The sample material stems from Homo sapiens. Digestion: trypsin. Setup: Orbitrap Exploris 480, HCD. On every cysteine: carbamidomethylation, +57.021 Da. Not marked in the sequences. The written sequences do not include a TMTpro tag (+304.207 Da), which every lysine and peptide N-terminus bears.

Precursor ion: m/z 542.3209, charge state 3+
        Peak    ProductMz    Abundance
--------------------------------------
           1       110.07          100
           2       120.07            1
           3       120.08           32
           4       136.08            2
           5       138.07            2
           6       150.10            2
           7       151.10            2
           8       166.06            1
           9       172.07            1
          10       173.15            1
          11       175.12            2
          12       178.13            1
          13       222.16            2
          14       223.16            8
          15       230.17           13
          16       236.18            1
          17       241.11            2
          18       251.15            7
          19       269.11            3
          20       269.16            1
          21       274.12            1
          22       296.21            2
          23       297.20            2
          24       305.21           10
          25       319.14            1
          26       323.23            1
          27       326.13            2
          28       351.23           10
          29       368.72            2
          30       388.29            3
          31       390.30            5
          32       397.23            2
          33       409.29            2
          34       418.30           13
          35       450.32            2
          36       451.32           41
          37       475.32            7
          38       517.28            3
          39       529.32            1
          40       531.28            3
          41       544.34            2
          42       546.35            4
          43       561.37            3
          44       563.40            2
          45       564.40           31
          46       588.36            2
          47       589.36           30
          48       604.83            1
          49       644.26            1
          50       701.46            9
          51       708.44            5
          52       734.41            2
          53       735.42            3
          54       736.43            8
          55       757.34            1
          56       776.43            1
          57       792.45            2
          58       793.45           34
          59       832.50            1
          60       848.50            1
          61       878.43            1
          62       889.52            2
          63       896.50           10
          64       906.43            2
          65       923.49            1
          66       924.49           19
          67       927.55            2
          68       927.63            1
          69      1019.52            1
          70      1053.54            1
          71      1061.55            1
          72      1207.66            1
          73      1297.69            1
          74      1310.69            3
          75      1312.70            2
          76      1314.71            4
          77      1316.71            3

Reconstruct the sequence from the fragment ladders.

From precursor m/z 542.3209 and charge 3+, the neutral mass comes to 1623.941 Da.

Beginning at water plus a proton (19.018), read the y ions from the C-terminus:
y1 451.32: +432.30 = K(+304.21)
y2 564.40: +113.08 = L/I
y3 701.46: +137.06 = H
y4 832.50: +131.04 = M
y5 889.52: +57.02 = G
y ion 1207.66: +318.14 = a gap, not read here
Remainder from the last y ion to MH+: 417.29 = L/I with the terminal +304.21

b series (read from the N-terminus; start 1.007, a proton):
b1 418.30: +417.29 = L/I with the terminal +304.21
b2 475.32: +57.02 = G
b3 589.36: +114.04 = N
b4 736.43: +147.07 = F
b5 793.45: +57.02 = G
b6 924.49: +131.04 = M
b7 1061.55: +137.06 = H
Interval from the last b ion to the full peptide (MH+ less H2O): 545.39 = tentatively K(+304.21) + L/I, order unknown

Answer: the peptide is IGNFGMHLK, with calculated mass 1623.942 Da. Note that the steps do not separate L from I.

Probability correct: 99%
Peak annotations: 110.07 = Imm-H | 451.32 = y1 | 793.45 = b5 | 120.08 = Imm-F | 564.40 = y2 | 589.36 = b3 | 924.49 = b6 | 418.30 = b1 | 305.21 = cleaved tag | 351.23 = y3(2+) | 896.50 = a6 | 701.46 = y3 | 736.43 = b4 | 223.16 = int. HL-28 | 475.32 = b2 | 251.15 = int. HL | 390.30 = a1 | 708.44 = a4 | 561.37 = a3 | 269.11 = int. MH | 531.28 = b7(2+) | 241.11 = int. MH-28 | 326.13 = int. GMH | 889.52 = y5 | 832.50 = y4 | 1061.55 = b7 | 319.14 = int. GNF | 776.43 = b5-17 | 172.07 = int. GN | 1207.66 = y8